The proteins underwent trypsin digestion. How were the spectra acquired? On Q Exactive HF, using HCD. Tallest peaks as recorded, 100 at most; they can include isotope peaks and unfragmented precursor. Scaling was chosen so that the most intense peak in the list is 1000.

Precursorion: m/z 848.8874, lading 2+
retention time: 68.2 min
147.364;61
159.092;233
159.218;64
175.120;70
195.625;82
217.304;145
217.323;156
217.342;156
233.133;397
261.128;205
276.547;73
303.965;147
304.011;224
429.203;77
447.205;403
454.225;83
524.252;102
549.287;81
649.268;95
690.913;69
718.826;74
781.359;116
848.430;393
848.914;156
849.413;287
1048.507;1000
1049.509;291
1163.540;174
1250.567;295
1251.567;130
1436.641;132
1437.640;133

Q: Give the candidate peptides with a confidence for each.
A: M[Oxidation]LWSDPGIQEAYDR (confident, 99%)

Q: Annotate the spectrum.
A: 159.09 immonium W | 175.12 y1 | 233.13 a2 | 261.13 b2 | 429.20 b3-H2O | 447.21 b3 | 524.25 y4 | 649.27 b5 | 718.83 y12++ | 781.36 y6 | 1048.51 y9 | 1049.51 y9 isotope | 1163.54 y10 | 1250.57 y11 | 1251.57 y11 isotope | 1436.64 y12 | 1437.64 y12 isotope

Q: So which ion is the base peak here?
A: m/z 1048.507: y9, the last 9 residues (PGIQEAYDR), charge 1+.

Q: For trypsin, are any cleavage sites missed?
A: None were missed.

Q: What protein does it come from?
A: Guanine nucleotide-binding protein subunit alpha-11b isoform X1 (gna11b, A0AC58GRK9), residues 134 to 147.